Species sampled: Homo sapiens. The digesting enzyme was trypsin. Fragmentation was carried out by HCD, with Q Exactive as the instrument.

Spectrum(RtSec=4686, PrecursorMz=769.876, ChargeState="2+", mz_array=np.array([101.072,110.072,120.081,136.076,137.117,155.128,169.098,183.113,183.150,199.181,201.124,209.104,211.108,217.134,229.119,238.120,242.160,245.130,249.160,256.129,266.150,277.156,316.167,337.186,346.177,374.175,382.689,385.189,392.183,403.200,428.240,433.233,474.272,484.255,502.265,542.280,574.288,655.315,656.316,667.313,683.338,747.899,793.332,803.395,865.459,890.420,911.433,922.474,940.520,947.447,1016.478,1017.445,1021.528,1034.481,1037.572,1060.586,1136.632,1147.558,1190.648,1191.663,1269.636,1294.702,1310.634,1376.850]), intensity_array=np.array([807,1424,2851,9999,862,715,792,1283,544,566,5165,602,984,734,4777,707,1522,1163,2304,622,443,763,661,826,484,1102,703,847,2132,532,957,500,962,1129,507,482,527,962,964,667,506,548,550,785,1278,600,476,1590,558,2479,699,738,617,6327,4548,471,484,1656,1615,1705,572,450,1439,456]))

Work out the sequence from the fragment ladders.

Since the precursor at m/z 769.876 has charge 2+, its neutral mass is 1537.737 Da.

From a start of water plus a proton (19.018), the y ions read from the C-terminal end:
y1 155.128: +136.110 = K(+8.01)
y2 242.160: +87.032 = S
y3 428.240: +186.080 = W
y4 542.280: +114.040 = N
y5 656.316: +114.036 = N
y6 803.395: +147.079 = F
y7 890.420: +87.025 = S
y8 947.447: +57.027 = G
y9 1034.481: +87.034 = S
y10 1147.558: +113.077 = L/I
y11 1310.634: +163.076 = Y
Intact peptide (MH+) less the final y ion: 228.11 = possibly D + L/I, or E + V, or M + P

Beginning at a proton (1.007), read the b ions from the N-terminus:
b2 229.119: +228.112 = possibly D + L/I, or E + V, or M + P
b3 392.183: +163.064 = Y

Together the steps give <gap 228.112>YLSGSFNNWSK[+8.0142], with each open stretch written as its mass. L is written for L/I.

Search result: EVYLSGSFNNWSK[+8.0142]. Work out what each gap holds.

The gap of 228.112 is EV, calculated 228.111.
Calculated mass 1537.729 Da; observed 1537.737 Da.

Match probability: 0.99
Matched peaks: {"120.08": "immonium F", "136.08": "immonium Y", "137.12": "y1-H2O", "155.13": "y1", "201.12": "a2", "211.11": "b2-H2O", "229.12": "b2", "242.16": "y2", "249.16": "YL-CO internal", "277.16": "YL internal", "374.18": "b3-H2O", "392.18": "b3", "428.24": "y3", "542.28": "y4", "574.29": "y10++", "656.32": "y5", "803.40": "y6", "890.42": "y7", "947.45": "y8", "1016.48": "y9-H2O", "1017.45": "y9-NH3", "1034.48": "y9", "1147.56": "y10", "1310.63": "y11"}